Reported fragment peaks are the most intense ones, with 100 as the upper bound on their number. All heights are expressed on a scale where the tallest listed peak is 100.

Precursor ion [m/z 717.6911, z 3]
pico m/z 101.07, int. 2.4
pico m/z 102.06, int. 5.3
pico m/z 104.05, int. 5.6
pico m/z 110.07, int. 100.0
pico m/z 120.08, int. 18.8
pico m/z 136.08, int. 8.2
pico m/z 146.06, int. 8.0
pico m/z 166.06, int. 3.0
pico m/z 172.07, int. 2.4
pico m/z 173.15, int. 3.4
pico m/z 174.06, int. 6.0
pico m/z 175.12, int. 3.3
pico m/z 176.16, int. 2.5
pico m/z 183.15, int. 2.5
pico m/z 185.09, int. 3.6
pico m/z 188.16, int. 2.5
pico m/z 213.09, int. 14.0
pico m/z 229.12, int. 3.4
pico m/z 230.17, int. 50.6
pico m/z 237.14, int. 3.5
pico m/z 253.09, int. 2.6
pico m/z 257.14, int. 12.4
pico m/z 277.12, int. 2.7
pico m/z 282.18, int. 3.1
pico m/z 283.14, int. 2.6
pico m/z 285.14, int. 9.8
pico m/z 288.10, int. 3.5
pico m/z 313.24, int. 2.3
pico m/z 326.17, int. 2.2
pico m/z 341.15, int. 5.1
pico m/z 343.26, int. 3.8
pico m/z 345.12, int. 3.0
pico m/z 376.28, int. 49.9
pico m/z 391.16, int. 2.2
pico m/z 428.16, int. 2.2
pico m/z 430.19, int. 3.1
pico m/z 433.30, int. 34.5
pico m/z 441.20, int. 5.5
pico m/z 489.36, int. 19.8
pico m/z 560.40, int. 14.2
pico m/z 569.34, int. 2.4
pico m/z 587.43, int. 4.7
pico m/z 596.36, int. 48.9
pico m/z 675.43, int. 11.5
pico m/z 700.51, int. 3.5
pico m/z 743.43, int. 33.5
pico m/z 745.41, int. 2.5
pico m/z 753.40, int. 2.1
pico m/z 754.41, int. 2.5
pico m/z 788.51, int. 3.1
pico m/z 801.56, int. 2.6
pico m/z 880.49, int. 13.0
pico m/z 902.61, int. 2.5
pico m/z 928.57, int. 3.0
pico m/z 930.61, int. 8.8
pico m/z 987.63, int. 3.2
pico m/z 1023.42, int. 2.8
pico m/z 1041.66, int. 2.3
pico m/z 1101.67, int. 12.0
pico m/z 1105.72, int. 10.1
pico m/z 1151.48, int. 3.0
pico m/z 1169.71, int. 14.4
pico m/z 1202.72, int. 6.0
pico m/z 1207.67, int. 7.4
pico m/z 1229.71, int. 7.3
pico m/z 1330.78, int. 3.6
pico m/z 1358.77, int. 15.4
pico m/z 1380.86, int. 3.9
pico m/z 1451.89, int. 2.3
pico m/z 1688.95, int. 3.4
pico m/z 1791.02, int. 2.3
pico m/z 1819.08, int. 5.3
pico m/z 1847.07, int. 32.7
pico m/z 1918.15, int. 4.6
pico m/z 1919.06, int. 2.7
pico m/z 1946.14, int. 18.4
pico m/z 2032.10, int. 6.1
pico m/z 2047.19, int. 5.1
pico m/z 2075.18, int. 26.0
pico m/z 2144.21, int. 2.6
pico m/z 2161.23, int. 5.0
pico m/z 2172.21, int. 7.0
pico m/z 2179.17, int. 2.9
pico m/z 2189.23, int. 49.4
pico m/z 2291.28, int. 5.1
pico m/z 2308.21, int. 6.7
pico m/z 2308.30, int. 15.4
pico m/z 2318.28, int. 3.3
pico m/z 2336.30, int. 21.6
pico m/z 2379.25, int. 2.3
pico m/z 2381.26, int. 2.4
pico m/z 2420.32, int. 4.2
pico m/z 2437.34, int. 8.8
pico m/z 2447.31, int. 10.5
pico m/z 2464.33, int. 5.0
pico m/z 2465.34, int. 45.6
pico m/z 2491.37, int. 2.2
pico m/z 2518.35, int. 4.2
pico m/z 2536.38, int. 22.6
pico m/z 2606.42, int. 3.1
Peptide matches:
1. (+42.01)-MNGTLDHPDQPDLDAIK(+229.16), 0.99
Modifications: acetylation on the N-terminus and a TMT 6/10/11-plex tag on K17
Formula: C89[13C]4H148N23[15N]O32S
Theoretical neutral mass: 2150.0517 Da
Share of listed intensity explained: 30%
Cleavages seen: 10 of 16
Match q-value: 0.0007
Protein: CUGBP Elav-like family member 1 (CELF1, Q92879)
Protein positions: 1-17
Organism: Homo sapiens
Residues the ladder does not order: T4-D9, P11-D12
Interpreted peaks:
| m/z | ion |
|---|---|
| 376.28 | y1 +K(+229.16) |
| 489.36 | y2 +I |
| 560.40 | y3 +A |
| 675.43 | y4 +D |
| 788.51 | y5 +L |
| 174.06 | b1 +(+42.01)-M |
| 288.10 | b2 +N |
| 345.12 | b3 +G |
| 1023.42 | b9 |
| 1151.48 | b10 +Q |
| 428.16 | b4-H2O |
| 146.06 | a1 |
| 326.17 | int. PDL |
| 341.15 | int. PDQ |
| 441.20 | int. PDLD |
| 101.07 | immonium Q |
| 104.05 | immonium M |
| 110.07 | immonium H |
| 230.17 | cleaved tag |

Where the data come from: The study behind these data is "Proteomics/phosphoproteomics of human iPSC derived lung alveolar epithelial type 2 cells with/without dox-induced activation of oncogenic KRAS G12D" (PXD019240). Material from Homo sapiens was analysed. Recorded for this sample: strain: iPSC line with NKX2-1 GFP and SFTPC tdTomato reporters; material: iPSC-derived alveolar epithelial type 2 cells; genotype: doxycycline-inducible KRAS G12D in AAVS1; extract: whole proteome; tmt mix: doxycycline vs vehicle. Proteins were proteolysed with trypsin. Run on Q Exactive HF-X. Fragment m/z values are singly charged equivalents where a charge could be assigned, and as recorded otherwise.